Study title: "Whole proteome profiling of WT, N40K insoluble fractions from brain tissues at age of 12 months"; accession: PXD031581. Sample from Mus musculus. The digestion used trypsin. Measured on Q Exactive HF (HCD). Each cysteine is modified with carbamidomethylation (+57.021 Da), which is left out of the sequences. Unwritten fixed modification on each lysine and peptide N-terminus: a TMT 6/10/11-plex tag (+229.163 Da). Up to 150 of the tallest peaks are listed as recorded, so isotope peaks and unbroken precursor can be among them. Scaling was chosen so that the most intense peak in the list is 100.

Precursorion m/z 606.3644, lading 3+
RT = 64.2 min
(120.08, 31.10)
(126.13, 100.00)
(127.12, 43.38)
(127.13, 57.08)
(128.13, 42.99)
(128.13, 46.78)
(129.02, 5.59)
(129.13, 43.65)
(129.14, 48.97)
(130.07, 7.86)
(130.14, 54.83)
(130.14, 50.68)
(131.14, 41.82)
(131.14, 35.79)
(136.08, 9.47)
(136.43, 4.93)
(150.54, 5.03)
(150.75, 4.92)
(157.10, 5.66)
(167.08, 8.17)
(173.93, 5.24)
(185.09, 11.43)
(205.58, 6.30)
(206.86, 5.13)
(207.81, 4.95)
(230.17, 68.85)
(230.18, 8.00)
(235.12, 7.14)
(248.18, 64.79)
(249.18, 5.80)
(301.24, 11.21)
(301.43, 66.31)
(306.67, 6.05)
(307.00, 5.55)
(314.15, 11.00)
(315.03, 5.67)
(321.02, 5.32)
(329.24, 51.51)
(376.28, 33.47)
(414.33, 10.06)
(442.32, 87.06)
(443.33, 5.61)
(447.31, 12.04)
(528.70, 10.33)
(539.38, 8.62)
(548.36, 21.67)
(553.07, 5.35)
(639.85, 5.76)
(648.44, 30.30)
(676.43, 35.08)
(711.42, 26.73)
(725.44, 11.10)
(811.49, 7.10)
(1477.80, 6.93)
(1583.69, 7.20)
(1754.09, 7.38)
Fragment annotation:
- y(1) +K, 376.28
- y(2) +A, 447.31
- y(3) +T, 548.36
- y(4) +Y, 711.42
- y(9)^2+, 639.85
- b(1) +V, 329.24
- b(2) +L, 442.32
- b(3) +P, 539.38
- b(4) +H, 676.43
- a(1), 301.24
- a(2), 414.33
- a(4), 648.44
- internal PS-28, 157.10
- internal PS-18, 167.08
- internal PS, 185.09
- internal PH, 235.12
- imm F, 120.08
- imm Y, 136.08
- tag ion, 230.17
- reporter ion, 126.13
- reporter ion, 127.12
- reporter ion, 127.13
- reporter ion, 128.13
- reporter ion, 128.13
- reporter ion, 129.13
- reporter ion, 129.14
- reporter ion, 130.14
- reporter ion, 130.14
- reporter ion, 131.14
- reporter ion, 131.14
- b(2) isotope, 443.33
Suggested sequence: VLPHPSFVYTAK (prob. 99%)
Modified residues: only the fixed ones | Intensity explained: 79% | Bonds covered: 8 of 11 | Protein: Jouberin (Ahi1, Q8K3E5) | Protein positions: 543-554 | Protein's organism: Mus musculus